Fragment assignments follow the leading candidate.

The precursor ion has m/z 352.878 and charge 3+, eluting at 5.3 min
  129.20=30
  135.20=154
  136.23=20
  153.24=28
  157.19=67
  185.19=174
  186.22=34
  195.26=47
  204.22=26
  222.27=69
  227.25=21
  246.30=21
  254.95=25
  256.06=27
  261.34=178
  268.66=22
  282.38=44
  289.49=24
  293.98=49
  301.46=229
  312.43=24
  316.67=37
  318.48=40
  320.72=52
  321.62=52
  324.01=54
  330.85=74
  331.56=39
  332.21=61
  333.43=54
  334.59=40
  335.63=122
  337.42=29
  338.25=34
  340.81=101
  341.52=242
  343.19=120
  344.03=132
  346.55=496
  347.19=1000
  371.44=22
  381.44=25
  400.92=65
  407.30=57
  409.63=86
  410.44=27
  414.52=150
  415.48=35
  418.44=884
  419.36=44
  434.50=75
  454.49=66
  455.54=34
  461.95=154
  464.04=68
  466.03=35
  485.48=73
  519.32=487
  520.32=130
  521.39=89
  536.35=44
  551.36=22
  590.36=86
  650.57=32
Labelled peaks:
153.24 y1 +K[Label:13C(6)]
434.50 y3 +FK[Label:13C(6)]
650.57 y5 +ES
418.44 y7^2 +GQ
222.27 b2 +SK[Label:13C(6)]
407.30 b4 +GQ
536.35 b5 +E
135.20 y1-H2O
261.34 y4^2 or b3-H2O
347.19 precursor-H2O^3
Best match: SK[Label:13C(6)]GQESFK[Label:13C(6)]K[Label:13C(6)] (95%)
Modified residues: a heavy SILAC label on K2, a heavy SILAC label on K8 and a heavy SILAC label on K9; Monoisotopic mass: 1055.6109 Da; Backbone bonds with an ion: 5 of 8; Protein match: Nucleophosmin (NPM1, P06748); Location: 222-230; Protein's organism: Homo sapiens; Observed mass: 1055.612 Da

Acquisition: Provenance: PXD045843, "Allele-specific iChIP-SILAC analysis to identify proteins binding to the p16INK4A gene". Material from Homo sapiens was analysed. Insertional ChIP (iChIP) was used to identify proteins binding to the p16INK4A gene in the human colon cancer cell line HCT116. A LexA-binding element was knocked into the p16INK4A promoter, a 3xFLAG-tagged LexA DNA-binding domain was expressed, and heavy and light SILAC-labelled cells were mixed, immunoprecipitated with anti-FLAG and analysed by LC-MS/MS. Sample details: strain: HCT116; material: cells; treatment: anti-FLAG immunoprecipitation (iChIP of p16INK4A locus). Proteolytic enzyme: trypsin. The mass spectrometer used was LTQ Orbitrap Velos, with CID as the fragmentation method. Low-resolution MS/MS; allow 0.5 m/z on fragment masses.